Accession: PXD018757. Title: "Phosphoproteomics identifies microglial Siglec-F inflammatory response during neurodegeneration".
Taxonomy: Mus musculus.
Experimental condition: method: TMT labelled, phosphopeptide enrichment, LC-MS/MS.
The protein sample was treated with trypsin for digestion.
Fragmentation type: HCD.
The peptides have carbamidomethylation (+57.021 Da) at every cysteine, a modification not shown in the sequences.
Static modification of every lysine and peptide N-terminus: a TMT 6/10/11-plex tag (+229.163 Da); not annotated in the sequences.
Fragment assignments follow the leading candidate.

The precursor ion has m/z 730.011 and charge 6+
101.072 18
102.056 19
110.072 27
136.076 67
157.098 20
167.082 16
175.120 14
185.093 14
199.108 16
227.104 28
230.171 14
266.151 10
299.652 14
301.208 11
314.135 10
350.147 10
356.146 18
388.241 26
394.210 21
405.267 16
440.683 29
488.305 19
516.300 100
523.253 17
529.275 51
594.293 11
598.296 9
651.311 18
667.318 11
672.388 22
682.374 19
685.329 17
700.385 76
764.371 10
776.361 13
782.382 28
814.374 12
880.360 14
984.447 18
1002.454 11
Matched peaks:
y1	175.120
y4	529.275
y7	880.360
y7^2	440.683
b1	301.208
b2	388.241
b3	516.300
b5	700.385
y5-98	598.296
y5-98^2	299.652
y6-98	685.329
y7-98	782.382
b5-18	682.374
a3	488.305
a5	672.388
internal PS-28	157.098
internal PS-18	167.082
internal PS	185.093
internal TP	199.108
internal PE	227.104
internal PPA	266.151
internal TPD	314.135
internal PDH	350.147
internal PEE	356.146
internal PPAQ	394.210
internal PPAQE	523.253
internal PPAQEA	594.293
imm(Q)	101.072
imm(E)	102.056
imm(H)	110.072
imm(Y)	136.076
whole tag	230.171
Best hit: ASQPSPPAQEAGYSTLAQSYTPDHPSELPEEPSS[+79.9663]PQER
Confidence in the match: 0.60
Alternative assignments: another sequence or form (0.40)
Neutral mass: 4374.022 Da